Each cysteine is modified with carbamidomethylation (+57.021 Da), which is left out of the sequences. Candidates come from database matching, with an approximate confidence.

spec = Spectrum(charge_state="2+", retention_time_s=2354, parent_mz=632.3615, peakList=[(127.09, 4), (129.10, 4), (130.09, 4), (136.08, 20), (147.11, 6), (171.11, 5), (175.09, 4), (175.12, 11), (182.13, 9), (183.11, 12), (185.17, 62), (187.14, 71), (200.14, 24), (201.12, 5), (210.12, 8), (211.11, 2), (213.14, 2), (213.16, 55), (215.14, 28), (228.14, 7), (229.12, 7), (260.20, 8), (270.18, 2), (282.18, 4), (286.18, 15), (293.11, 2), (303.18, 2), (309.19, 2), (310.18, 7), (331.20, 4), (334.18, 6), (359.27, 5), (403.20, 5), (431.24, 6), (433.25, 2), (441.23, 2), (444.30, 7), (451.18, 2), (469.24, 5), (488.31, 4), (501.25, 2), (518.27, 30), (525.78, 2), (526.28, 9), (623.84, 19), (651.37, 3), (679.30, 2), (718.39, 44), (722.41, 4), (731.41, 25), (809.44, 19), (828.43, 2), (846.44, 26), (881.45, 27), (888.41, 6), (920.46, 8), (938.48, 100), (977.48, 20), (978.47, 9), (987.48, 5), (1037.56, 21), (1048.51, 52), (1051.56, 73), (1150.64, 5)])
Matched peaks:
* 938.48 = y8
* 1051.56 = y9
* 185.17 = a2
* 213.16 = b2
* 718.39 = y6
* 518.27 = y4
* 881.45 = y7
* 136.08 = Imm-Y
* 623.84 = p-NH3++
* 183.11 = internal SI-H2O
* 175.12 = y1
* 526.28 = y9++
* 920.46 = y8-H2O
* 431.24 = y3
* 334.18 = internal IGY
* 171.11 = internal IG
* 201.12 = internal SI
* 1150.64 = y10
* 433.25 = internal VIGY
* 303.18 = y2
* 441.23 = y7++
* 270.18 = internal VIG
* 501.25 = y4-NH3
Proposed peptides:
- IVIGYSISQQR - 0.99
Modifications: none
Calculated monoisotopic mass: 1262.6983 Da
Precursor mass error: +8.0 ppm
Observed mass: 1262.708 Da
Order not shown by the fragments: S6-I7

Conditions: Species sampled: Homo sapiens. The fragments were produced by HCD.